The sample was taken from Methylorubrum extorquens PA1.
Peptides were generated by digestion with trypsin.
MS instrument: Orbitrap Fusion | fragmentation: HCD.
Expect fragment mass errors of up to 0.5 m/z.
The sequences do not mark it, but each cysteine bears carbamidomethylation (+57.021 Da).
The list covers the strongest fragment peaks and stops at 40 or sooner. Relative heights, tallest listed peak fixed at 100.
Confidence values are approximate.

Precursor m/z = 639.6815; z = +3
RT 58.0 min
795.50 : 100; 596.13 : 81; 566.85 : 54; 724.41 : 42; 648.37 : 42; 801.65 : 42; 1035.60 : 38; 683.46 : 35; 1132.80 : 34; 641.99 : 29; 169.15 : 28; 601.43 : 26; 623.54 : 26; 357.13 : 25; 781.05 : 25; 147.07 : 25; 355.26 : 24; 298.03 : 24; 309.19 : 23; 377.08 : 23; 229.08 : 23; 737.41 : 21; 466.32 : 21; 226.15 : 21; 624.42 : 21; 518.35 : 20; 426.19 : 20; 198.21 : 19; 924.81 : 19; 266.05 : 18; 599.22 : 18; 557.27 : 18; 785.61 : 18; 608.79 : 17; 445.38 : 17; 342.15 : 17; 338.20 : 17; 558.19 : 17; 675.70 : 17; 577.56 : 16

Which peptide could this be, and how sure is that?
MPQISDLPPHTQAQILK (0.99)

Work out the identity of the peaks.
147.07 y(1), 229.08 b(2), 355.26 y(3)-H2O, 357.13 b(3), 518.35 y(9)^2+, 557.27 b(5), 566.85 y(10)^2+, 596.13 y(16)^3+, 623.54 y(11)^2+, 724.41 y(13)^2+, 781.05 y(14)^2+, 801.65 y(7), 1035.60 y(9), 1132.80 y(10)

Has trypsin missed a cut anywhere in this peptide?
No missed cleavages.

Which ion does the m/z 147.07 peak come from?
Ion y(1) is the peak at m/z 147.07: the last residue (K), charge 1+.